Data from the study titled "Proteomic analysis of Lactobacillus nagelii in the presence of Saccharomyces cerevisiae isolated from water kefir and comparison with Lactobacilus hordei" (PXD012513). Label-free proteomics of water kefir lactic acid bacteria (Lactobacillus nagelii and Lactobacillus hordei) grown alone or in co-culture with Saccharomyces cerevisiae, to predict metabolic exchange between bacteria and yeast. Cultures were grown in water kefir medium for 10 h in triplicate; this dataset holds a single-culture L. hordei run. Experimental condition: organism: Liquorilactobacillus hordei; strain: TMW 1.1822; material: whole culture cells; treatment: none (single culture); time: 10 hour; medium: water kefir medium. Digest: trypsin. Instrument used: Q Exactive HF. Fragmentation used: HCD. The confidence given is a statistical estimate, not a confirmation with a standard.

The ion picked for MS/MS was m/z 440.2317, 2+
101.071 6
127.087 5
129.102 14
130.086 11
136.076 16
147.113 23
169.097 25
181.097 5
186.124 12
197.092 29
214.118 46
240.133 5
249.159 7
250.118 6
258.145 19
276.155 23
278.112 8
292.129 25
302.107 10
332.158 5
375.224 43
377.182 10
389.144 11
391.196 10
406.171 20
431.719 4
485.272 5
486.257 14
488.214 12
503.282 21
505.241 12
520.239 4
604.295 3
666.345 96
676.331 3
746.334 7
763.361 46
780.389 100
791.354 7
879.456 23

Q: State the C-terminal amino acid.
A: Lysine, K.

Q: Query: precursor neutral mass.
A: Take the m/z, subtract 1.00728, multiply what remains by 2, and you get 878.449 Da.

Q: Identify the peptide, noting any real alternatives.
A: VNYQVEK, 99%

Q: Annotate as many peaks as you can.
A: immonium Q 101.071, y1-H2O 129.102, y1-NH3 130.086, immonium Y 136.076, y1 147.113, a2 186.124, b2-NH3 197.092, b2 214.118, internal NY-CO 250.118, y2-H2O 258.145, y2 276.155, internal NY 278.112, internal YQ 292.129, y3 375.224, b3 377.182, internal YQV 391.196, internal NYQ 406.171, parent-NH3++ 431.719, y4-H2O 485.272, y4-NH3 486.257, b4-NH3 488.214, y4 503.282, b4 505.241, internal YQVE 520.239, y5 666.345, y6-NH3 763.361, y6 780.389, parent 879.456

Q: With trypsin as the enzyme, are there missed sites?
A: There are none.